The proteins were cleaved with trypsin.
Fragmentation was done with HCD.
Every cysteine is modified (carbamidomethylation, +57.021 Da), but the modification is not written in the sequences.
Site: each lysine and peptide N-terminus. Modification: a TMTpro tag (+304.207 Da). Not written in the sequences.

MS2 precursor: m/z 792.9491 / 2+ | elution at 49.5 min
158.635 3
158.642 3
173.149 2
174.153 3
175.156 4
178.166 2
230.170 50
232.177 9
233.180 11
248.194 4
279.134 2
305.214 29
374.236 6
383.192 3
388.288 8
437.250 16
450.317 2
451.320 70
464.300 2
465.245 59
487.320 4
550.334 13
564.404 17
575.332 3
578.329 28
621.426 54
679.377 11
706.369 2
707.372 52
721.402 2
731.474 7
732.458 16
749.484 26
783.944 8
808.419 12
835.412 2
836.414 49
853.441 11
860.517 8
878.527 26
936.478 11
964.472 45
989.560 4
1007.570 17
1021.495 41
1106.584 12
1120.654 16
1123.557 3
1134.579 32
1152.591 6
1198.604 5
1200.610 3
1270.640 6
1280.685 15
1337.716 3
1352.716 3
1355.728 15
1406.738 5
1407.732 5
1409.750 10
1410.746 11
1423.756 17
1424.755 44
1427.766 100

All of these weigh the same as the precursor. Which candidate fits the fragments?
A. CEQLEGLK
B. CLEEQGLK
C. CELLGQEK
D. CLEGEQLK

The answer is B, CLEEQGLK.

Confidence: 99%
Peak assignments: 305.214 tag ion; 437.250 a1; 451.320 y1; 465.245 b1; 550.334 a2; 564.404 y2; 578.329 b2; 621.426 y3; 679.377 a3; 707.372 b3; 731.474 y4-H2O; 732.458 y4-NH3; 749.484 y4; 783.944 prec-H2O++; 808.419 a4; 836.414 b4; 860.517 y5-H2O; 878.527 y5; 936.478 a5; 964.472 b5; 989.560 y6-H2O; 1007.570 y6; 1021.495 b6; 1106.584 a7; 1120.654 y7; 1134.579 b7